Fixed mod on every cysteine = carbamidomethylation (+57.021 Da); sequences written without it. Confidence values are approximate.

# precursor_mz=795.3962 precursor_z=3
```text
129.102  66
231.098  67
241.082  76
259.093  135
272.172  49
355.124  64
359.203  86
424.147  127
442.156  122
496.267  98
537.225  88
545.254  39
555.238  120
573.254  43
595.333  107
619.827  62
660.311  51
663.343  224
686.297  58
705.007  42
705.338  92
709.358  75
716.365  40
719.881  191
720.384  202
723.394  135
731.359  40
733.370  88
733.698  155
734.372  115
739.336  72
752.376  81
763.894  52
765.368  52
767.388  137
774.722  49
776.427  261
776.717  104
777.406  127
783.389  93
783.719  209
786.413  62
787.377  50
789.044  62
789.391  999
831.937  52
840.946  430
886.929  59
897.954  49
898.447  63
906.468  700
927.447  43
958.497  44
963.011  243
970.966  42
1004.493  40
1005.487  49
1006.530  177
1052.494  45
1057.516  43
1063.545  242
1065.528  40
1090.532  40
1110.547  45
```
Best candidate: EENSLMEILSKCNIQVHSPR - secure
PTMs: only the fixed ones
Monoisotopic mass: 2383.1624 Da
Precursor error: +1.8 ppm
Matched intensity: 66%
Bonds covered: 15 of 19
Order not fixed by the main ion series: C12-I14, P19-R20
Annotation:
272.172 y2 +PR
359.203 y3 +S
496.267 y4 +H
595.333 y5 +V
723.394 y6 +Q
1110.547 y9 +CNI
619.827 y10++ +K
663.343 y11++ +S
719.881 y12++ +L
776.427 y13++ +I
840.946 y14++ +E
906.468 y15++ +M
963.011 y16++ +L
1006.530 y17++ +S
1063.545 y18++ +N
259.093 b2 +EE
573.254 b5 +NSL
831.937 y14-H2O++
897.954 y15-NH3++
241.082 b2-H2O
355.124 b3-H2O
442.156 b4-H2O
555.238 b5-H2O
1004.493 b17-H2O++
231.098 a2
545.254 a5
789.391 p-H2O+++
720.384 y12++ iso1
898.447 y15-NH3++ iso1

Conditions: The peptide ions were fragmented by HCD. Sample: chemically synthesised peptides.